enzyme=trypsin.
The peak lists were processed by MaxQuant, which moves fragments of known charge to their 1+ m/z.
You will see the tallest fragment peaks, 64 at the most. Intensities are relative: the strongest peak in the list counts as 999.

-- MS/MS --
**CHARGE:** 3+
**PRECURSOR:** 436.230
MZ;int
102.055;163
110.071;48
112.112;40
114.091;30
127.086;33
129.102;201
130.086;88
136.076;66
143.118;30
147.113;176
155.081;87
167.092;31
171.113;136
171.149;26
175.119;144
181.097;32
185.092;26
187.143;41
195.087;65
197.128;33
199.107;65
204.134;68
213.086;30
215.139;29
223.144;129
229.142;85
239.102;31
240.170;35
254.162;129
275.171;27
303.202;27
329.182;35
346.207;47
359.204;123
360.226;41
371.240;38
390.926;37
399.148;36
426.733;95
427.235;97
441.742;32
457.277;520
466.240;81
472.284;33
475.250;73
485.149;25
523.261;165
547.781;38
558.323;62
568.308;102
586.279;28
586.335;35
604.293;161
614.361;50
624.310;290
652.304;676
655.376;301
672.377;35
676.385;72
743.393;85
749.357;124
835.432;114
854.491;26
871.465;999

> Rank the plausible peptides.
PRPDGEPTPGVGK
Estimated confidence: 99%
Also possible: -

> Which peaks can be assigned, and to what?
102.055 → Imm-E
129.102 → y1-H2O
130.086 → y1-NH3
147.113 → y1
204.134 → y2
229.142 → y5++
254.162 → b2
303.202 → y3
360.226 → y4
399.148 → PDGE internal
457.277 → y5
466.240 → b4
523.261 → b5
558.323 → y6
624.310 → a6
652.304 → b6
655.376 → y7
749.357 → b7

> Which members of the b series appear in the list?
b2, b4, b5, b6 and b7.

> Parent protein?
Splicing factor U2af large subunit A-like isoform X4 (LOC104249367, A0A1U7YLU1, Nicotiana sylvestris), residues 574 to 586; it is shared, with other genes numbering 2.

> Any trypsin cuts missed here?
No missed sites.